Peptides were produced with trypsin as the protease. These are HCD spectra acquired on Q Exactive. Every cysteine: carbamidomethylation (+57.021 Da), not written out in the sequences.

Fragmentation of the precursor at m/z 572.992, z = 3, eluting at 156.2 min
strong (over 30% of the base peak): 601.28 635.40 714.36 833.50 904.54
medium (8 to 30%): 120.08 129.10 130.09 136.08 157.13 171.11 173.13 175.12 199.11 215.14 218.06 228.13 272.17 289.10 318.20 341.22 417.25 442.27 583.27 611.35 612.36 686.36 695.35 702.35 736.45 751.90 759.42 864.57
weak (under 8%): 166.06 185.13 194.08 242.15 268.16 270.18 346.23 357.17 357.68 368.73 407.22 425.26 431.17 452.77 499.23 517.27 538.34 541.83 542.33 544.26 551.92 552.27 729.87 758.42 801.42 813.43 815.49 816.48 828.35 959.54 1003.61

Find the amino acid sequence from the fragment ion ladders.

The precursor appears at m/z 572.992 with charge 3+; its neutral mass is 1715.954 Da.

The y series is read from the C-terminus and starts from water plus a proton (19.018):
y1 175.12: +156.10 = R
y3 425.26: +250.14 = a gap that may be H + L/I (this step gives no order)
y4 538.34: +113.08 = L/I
y5 635.40: +97.06 = P
y6 736.45: +101.05 = T
y7 833.50: +97.05 = P
y8 904.54: +71.04 = A
y9 1003.61: +99.07 = V
Last y ion to MH+: 713.35 = residues left unassigned

b-ion ladder, read starting at the N-terminus, from a single proton (1.007):
b2 218.06: +217.05 = a gap that may be C(+57.02) + G (this step gives no order)
b3 289.10: +71.04 = A
b5 431.17: +142.07 = a mass that would fit A + A
b6 544.26: +113.09 = L/I
b7 601.28: +57.02 = G
b8 714.36: +113.08 = L/I
b9 813.43: +99.07 = V

Together the steps give [217.05]A[142.07]LGLVAPTPL[250.14]R, with each open stretch written as its mass. Any L could be I.

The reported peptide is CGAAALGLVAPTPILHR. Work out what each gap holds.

217.05 Da is C(+57.02)G, whose residues add up to 217.052.
142.07 Da is AA, whose residues add up to 142.074.
250.14 Da is LH, whose residues add up to 250.143.
The whole peptide comes to 1715.950 Da, against 1715.954 measured.

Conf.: high, 99%
Annotated peaks:
175.12 → y1
425.26 → y3
538.34 → y4
635.40 → y5
318.20 → y5 2+
736.45 → y6
368.73 → y6 2+
833.50 → y7
417.25 → y7 2+
904.54 → y8
452.77 → y8 2+
1003.61 → y9
218.06 → b2
289.10 → b3
431.17 → b5
544.26 → b6
601.28 → b7
714.36 → b8
813.43 → b9
815.49 → y7-H2O
816.48 → y7-NH3
583.27 → b7-H2O
686.36 → a8
157.13 → AL-CO internal
171.11 → LG internal
185.13 → AL internal
199.11 → PT internal
242.15 → ALG internal
268.16 → VAP internal
270.18 → GLV internal
341.22 → GLVA internal